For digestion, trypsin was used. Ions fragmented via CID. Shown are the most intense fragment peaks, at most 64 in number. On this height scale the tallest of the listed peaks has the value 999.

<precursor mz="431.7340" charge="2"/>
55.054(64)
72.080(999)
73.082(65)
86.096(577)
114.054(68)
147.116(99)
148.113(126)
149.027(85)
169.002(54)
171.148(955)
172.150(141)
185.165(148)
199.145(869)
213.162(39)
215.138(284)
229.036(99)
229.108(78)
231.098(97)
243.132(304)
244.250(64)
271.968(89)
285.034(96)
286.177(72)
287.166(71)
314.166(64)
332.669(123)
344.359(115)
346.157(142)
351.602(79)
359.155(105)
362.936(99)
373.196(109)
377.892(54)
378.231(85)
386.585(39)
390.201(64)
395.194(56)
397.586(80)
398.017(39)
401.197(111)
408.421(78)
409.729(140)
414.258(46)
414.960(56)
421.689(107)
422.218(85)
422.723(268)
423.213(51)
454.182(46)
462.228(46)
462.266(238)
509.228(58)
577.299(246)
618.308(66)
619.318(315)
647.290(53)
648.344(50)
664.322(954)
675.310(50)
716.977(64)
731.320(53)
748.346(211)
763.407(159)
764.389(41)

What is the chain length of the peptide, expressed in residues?
8 residues in total.

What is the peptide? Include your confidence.
VVSDVTSR
Match confidence: high, 90%

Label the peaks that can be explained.
72.080: imm. V, 73.082: imm. V 13C, 171.148: a2, 172.150: a2 13C, 199.145: b2, 286.177: b3, 332.669: y6++, 373.196: y7-H2O++, 401.197: b4, 422.723: precursor-H2O++, 462.266: y4, 577.299: y5, 647.290: y6-NH3, 664.322: y6, 763.407: y7

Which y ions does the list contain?
y4, y5, y6 and y7.

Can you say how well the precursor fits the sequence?
The theoretical value, m/z 431.7351, yields a relative error of -2.5 ppm.

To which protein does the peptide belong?
ABC transporter substrate-binding protein (HFX_1692, I3R588), residues 230 to 237.